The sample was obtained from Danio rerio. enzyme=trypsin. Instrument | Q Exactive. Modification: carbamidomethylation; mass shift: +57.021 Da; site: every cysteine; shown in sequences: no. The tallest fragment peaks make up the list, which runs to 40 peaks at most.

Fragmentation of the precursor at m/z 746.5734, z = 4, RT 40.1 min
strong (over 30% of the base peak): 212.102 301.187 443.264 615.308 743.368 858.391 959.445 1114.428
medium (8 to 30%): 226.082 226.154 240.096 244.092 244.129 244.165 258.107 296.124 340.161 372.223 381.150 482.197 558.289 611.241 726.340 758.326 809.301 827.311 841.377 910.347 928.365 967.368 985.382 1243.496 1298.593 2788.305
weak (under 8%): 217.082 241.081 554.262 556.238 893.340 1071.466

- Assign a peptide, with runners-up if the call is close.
  - DQHTEDTTGEEQDKAPNQTDQGDAAGPK, 0.99

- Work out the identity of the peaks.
  212.102 (internal PN), 217.082 (internal DT), 226.082 (b2-H2O), 226.154 (y2-H2O), 240.096 (internal EQ-H2O), 244.092 (b2), 244.129 (internal DK), 244.165 (y2), 258.107 (internal EQ), 301.187 (y3), 340.161 (internal PNQ), 372.223 (y4), 381.150 (b3), 443.264 (y5), 482.197 (b4), 556.238 (internal PNQTD), 558.289 (y6), 611.241 (b5), 615.308 (y7), 726.340 (y8-NH3), 743.368 (y8), 809.301 (b7-H2O), 827.311 (b7), 841.377 (y9-NH3), 858.391 (y9), 910.347 (b8-H2O), 928.365 (b8), 959.445 (y10), 967.368 (b9-H2O), 985.382 (b9), 1114.428 (b10), 1298.593 (y13)

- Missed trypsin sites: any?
  1, namely after K14.